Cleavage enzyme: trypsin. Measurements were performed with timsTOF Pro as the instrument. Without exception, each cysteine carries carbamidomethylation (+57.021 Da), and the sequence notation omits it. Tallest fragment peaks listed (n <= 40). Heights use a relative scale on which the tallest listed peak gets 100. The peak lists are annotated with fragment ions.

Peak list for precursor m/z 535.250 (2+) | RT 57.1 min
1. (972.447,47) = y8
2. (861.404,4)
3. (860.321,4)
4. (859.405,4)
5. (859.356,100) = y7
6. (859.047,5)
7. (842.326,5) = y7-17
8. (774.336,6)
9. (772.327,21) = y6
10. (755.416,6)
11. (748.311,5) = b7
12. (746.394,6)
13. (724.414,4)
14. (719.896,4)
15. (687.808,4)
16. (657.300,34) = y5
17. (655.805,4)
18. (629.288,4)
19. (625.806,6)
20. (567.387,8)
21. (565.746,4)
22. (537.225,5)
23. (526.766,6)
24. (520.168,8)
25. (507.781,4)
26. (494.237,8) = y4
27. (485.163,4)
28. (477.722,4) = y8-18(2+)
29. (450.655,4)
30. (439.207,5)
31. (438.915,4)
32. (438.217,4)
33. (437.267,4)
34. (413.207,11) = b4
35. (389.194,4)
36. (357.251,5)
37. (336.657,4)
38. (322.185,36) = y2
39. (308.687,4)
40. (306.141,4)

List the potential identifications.
PLSDYGDFR
ID confidence: 99%

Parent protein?
THAP-type domain-containing protein (EDS130_LOCUS7170, A0A813VZV4, Adineta ricciae), residues 913 to 921; the same sequence is also encoded elsewhere (other genes: 12).

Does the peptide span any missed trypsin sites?
Count: 0.

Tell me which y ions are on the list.
y2, y4, y5, y6, y7 and y8.

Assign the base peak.
mz=859.356; ion=y7; description=the last 7 residues (SDYGDFR), charge 1+